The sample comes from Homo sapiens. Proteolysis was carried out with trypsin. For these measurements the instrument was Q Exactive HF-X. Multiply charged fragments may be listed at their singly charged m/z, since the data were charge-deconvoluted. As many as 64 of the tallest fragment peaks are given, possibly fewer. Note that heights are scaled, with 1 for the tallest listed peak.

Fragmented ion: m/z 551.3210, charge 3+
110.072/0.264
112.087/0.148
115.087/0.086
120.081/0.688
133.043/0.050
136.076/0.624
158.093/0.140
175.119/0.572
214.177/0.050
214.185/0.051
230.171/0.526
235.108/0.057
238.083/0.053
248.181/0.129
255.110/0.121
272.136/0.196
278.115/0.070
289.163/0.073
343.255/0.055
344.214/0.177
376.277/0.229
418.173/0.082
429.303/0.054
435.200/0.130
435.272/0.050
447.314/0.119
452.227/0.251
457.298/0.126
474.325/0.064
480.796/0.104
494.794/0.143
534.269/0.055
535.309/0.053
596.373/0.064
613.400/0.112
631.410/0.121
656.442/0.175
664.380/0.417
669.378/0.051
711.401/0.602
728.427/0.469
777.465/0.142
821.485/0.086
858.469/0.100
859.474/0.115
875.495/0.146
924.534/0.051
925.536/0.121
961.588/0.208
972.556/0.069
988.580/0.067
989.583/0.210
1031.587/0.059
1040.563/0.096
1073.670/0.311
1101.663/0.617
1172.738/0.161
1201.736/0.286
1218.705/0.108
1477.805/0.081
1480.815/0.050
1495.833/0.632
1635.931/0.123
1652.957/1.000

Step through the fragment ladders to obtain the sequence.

The 3+ precursor at m/z 551.3210 corresponds to a neutral mass of 1650.941 Da.

y ions: C-terminus first, starting mass water plus a proton (19.018):
y1 175.119: +156.101 = R
y2 289.163: +114.044 = N
y3 452.227: +163.064 = Y
y5 664.380: +212.153 = maybe L/I + V; order not shown
y6 777.465: +113.085 = L/I
y7 924.534: +147.069 = F
Last y ion to MH+: 727.41 = a stretch that the mass alone does not identify

The b series goes from the N-terminus, and its starting value is a proton (1.007):
b1 344.214: +343.207 = N with the terminal +229.16
b2 457.298: +113.084 = L/I
b3 613.400: +156.102 = R
b4 728.427: +115.027 = D
b5 875.495: +147.068 = F
b6 988.580: +113.085 = L/I
b7 1101.663: +113.083 = L/I

The complement of y 452.227 lies 99.07 from b 1101.663: V

The peptide that matches is (tmt)-NLRDFLLVYNR, with a calculated mass of 1650.941 Da. The steps do not tell L from I, so the letters chosen there are not shown by the ladders.

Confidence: 99%
Matched peaks:
120.081: immonium F
136.076: immonium Y
1101.663: b7
711.401: b4-NH3
175.119: y1
230.171: intact tag
728.427: b4
664.380: y5
1073.670: a7
452.227: y3
272.136: y2-NH3
344.214: b1
112.087: immonium R-NH3
875.495: b5
494.794: b6^2+
777.465: y6
158.093: y1-NH3
435.200: y3-NH3
457.298: b2
613.400: b3
858.469: b5-NH3
289.163: y2
278.115: internal-YN
988.580: b6
596.373: b3-NH3
534.269: y4-NH3
429.303: a2
924.534: y7